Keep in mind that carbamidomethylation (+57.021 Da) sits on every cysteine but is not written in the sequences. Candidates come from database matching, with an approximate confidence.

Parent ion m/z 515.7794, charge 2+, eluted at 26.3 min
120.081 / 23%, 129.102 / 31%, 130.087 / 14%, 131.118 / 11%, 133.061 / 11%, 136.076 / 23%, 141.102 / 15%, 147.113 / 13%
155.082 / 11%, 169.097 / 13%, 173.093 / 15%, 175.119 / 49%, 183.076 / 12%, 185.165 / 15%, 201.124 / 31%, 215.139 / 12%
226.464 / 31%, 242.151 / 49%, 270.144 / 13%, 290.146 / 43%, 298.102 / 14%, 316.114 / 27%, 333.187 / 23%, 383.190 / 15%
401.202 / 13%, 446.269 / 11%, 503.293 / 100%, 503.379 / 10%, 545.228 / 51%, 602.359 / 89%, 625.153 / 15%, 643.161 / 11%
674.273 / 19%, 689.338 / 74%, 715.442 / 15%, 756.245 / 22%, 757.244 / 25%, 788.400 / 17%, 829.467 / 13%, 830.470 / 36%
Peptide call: EADIVGIASR
Chance of being right: 0.99
Other contenders: none found
Chemical formula: C43H75N13O16
Backbone bonds with an ion: 7 of 9
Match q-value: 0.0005
Neutral mass: 1029.544 Da
Residues whose order the peaks leave open: E1-A2, A8-S9
Peak identities: 173.09 = a2; 175.12 = y1; 183.08 = b2-H2O; 242.15 = int GIA; 298.10 = b3-H2O; 316.11 = b3; 333.19 = y3; 446.27 = y4; 503.29 = y5; 602.36 = y6; 715.44 = y7; 830.47 = y8

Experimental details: Experimental condition: organism: Mycobacterium smegmatis; material: cell lysate immunoprecipitate; treatment: anti-FLAG pull-down; time: 12 h growth. Proteins were cut into peptides with trypsin. Instrument: orbitrap; fragmentation: HCD.